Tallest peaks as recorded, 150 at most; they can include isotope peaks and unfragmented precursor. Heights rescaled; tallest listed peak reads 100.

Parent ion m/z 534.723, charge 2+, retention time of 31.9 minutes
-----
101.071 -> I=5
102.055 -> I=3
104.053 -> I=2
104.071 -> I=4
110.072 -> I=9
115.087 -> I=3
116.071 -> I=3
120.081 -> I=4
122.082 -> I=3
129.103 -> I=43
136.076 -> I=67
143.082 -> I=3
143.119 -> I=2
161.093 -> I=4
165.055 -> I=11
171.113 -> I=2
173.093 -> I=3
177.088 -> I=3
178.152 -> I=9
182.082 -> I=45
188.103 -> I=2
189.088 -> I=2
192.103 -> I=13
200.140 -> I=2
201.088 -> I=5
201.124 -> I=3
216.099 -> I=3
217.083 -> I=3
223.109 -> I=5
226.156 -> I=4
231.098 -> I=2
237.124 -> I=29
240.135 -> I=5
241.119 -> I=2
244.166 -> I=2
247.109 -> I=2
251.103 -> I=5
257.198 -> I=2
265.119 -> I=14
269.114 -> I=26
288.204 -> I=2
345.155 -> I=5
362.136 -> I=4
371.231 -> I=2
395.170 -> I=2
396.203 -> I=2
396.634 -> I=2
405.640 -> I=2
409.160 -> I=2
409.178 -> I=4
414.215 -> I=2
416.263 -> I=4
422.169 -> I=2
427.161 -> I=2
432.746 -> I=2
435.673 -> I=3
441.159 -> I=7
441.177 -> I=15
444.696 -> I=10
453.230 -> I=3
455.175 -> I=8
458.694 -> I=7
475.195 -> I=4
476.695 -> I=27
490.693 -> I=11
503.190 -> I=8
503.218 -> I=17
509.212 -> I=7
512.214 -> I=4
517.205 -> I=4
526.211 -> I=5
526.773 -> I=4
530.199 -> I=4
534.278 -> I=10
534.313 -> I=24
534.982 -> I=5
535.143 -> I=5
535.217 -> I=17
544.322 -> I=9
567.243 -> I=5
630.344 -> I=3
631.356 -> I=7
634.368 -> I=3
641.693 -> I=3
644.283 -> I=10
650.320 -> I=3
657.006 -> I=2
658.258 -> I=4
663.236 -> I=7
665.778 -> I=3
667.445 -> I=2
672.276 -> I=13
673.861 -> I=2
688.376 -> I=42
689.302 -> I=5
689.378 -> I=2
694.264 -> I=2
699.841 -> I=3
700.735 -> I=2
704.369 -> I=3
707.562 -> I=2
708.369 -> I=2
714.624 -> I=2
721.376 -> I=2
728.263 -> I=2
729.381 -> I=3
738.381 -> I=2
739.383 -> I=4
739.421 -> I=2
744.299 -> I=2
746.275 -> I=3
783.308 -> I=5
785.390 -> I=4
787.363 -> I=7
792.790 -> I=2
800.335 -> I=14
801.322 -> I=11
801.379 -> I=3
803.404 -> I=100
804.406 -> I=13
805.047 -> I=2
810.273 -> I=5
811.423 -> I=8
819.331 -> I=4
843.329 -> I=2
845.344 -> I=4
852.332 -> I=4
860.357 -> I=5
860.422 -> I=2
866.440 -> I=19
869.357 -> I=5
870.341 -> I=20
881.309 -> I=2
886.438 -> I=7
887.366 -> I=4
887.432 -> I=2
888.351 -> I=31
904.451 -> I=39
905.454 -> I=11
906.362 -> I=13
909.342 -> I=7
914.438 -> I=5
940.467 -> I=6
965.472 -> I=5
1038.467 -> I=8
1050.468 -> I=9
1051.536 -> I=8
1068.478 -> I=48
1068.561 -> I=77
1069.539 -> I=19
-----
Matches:
1. AADHNYQSY [high]
Monoisotopic mass: 1067.4308 Da
Explained intensity: 22%
Bonds covered: 6 of 8
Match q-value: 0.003
Neutral mass: 1067.431 Da
Identified fragments: 136.08 -> imm(Y), 182.08 -> y1, 269.11 -> y2, 870.34 -> b8-NH3, 800.34 -> b7, 672.28 -> b6, 490.69 -> y8-NH3^2, 644.28 -> a6, 110.07 -> imm(H), 455.18 -> y7-NH3^2, 909.34 -> y7-NH3, 509.21 -> b5, 526.21 -> parent-NH3^2, 783.31 -> b7-NH3, 869.36 -> b8-H2O, 251.10 -> y2-H2O, 101.07 -> imm(Q), 530.20 -> int DHNY, 887.37 -> b8, 115.09 -> a2, 143.08 -> b2, 435.67 -> b8-NH3^2, 395.17 -> b4
Further peaks fit a co-eluting peptide: YTDGSQQRL [z=2] - 265.12 -> b2, 288.20 -> y2, 416.26 -> y3, 544.32 -> y4, 631.36 -> y5, 688.38 -> y6, 803.40 -> y7, 904.45 -> y8

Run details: The origin of the sample is Homo sapiens. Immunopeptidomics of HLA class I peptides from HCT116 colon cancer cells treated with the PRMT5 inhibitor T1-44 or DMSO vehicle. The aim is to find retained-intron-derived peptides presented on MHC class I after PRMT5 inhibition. The sample: strain: HCT116; material: colon cancer cells. Protease: none. The spectra were recorded on Orbitrap Fusion Lumos.